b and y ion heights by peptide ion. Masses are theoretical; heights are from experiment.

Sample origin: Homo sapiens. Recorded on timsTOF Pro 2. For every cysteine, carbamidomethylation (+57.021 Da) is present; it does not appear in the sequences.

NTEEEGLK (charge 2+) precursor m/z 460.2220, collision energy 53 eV
260.197 52 y2
317.218 100 y3
345.140 85 b3
446.261 84 y4
474.183 82 b4
575.304 45 y5
704.346 45 y6
805.394 87 y7

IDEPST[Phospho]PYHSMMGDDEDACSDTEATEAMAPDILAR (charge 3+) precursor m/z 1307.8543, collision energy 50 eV
175.119 85 y1
246.156 22 y2
358.161 3 b3
359.240 32 y3
455.214 14 b4
472.324 39 y4
542.246 13 b5
587.351 24 y5
604.237 19 b10^2+
684.404 90 y6
723.260 11 b6
755.441 100 y7
802.385 6 y15^2+
821.302 3 b14^2+
886.482 68 y8
957.519 66 y9
1036.369 18 b18^2+
1086.561 55 y10
1116.384 16 b19^2+
1187.609 39 y11
1258.646 53 y12
1387.689 23 y13
1418.501 16 b25^2+
1483.022 14 b26^2+
1488.736 11 y14
1603.763 13 y15
1690.795 3 y16
1782.701 8 y32^2+
1904.736 10 y34^2+

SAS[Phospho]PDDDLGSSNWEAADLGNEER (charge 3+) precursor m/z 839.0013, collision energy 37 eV
159.076 94 b2
175.119 75 y1
217.106 92 y3^2+
304.162 100 y2
547.247 90 y4
604.269 78 y5
653.181 53 b6
717.353 73 y6
768.208 73 b7
832.380 66 y7
903.417 59 y8
974.454 66 y9
1103.496 63 y10
1289.576 42 y11

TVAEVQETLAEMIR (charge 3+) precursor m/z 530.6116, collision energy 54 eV
175.119 71 y1
201.123 50 b2
272.160 68 b3
288.203 62 y2
401.203 39 b4
417.231 53 y7^2+
419.243 48 y3
548.286 100 y4
619.323 77 y5
628.330 19 b6
695.356 22 y12^2+
732.407 36 y6
757.373 62 b7
833.455 59 y7
962.498 74 y8
1189.625 48 y10

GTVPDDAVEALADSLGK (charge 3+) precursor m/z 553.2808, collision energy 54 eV
204.134 100 y2
317.218 44 y3
404.250 21 y4
470.225 33 b5
519.277 32 y5
590.314 55 y6
656.289 36 b7
703.398 39 y7
755.357 8 b8
774.436 32 y8
903.478 21 y9
1002.547 6 y10
1073.584 31 y11
1188.611 6 y12

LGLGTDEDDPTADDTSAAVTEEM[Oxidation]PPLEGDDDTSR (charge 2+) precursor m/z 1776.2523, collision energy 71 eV
171.113 42 b2
175.119 51 y1
262.151 12 y2
341.218 25 b4
363.199 45 y3
442.266 16 b5
478.226 21 y4
557.293 17 b6
593.253 58 y5
708.279 22 y6
765.301 63 y7
801.362 11 b8
894.344 17 y8
916.389 14 b9
1007.428 26 y9
1013.442 9 b10
1104.480 60 y10
1185.527 12 b12
1201.533 100 y11
1348.568 11 y12
1415.581 9 b14
1516.629 8 b15
1606.654 3 y14
1674.698 11 b17
1745.735 15 b18
1806.770 7 y16
1844.803 21 b19
1877.807 7 y17

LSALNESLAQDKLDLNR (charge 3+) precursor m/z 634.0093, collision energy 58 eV
175.119 17 y1
201.123 22 b2
272.160 19 b3
289.162 42 y2
379.730 24 y6^2+
402.246 100 y3
501.272 27 y8^2+
517.273 51 y4
536.791 26 y9^2+
593.333 15 y10^2+
628.330 24 b6
630.357 59 y5
636.849 24 y11^2+
692.378 10 b13^2+
701.370 10 y12^2+
749.891 13 b14^2+
758.392 39 y13^2+
758.452 51 y6
806.433 23 b15^2+
814.934 31 y14^2+
873.479 64 y7
1001.537 55 y8
1072.575 71 y9
1185.659 40 y10
1272.691 50 y11
1401.733 13 y12
1498.775 13 b14
1515.776 18 y13
1628.860 6 y14

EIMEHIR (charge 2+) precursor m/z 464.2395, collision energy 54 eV
175.119 65 y1
288.203 35 y2
425.262 88 y3
554.305 100 y4
685.345 54 y5
798.429 37 y6